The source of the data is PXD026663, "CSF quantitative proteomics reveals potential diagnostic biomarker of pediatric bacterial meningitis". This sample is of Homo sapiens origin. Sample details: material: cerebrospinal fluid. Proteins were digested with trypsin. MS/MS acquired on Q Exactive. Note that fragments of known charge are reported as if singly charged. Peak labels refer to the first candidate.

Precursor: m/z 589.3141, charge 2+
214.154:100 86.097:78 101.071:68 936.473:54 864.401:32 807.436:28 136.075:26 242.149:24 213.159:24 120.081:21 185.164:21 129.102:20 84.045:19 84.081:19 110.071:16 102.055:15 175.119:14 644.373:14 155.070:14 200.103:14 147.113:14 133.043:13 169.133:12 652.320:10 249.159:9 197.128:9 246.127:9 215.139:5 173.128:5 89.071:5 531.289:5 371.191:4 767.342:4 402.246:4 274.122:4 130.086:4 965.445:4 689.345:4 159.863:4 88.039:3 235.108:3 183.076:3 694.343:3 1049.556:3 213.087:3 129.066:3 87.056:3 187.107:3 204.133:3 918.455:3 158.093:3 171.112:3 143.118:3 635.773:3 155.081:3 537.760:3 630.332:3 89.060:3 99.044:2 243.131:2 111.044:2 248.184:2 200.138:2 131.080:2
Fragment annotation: [(175.119, "y1"), (402.246, "y3"), (531.289, "y4"), (644.373, "y5"), (807.436, "y6"), (936.473, "y7"), (1049.556, "y8"), (129.066, "b1"), (242.149, "b2"), (371.191, "b3"), (158.093, "y1-NH3"), (101.071, "a1"), (214.154, "a2"), (84.045, "Imm-E-H2O"), (86.097, "Imm-L/I"), (87.056, "Imm-N"), (102.055, "Imm-E"), (136.075, "Imm-Y")]
Possible peptides: {"[+57.0215]-ALEYIENLR": "80%"}
Measured neutral mass: 1176.614 Da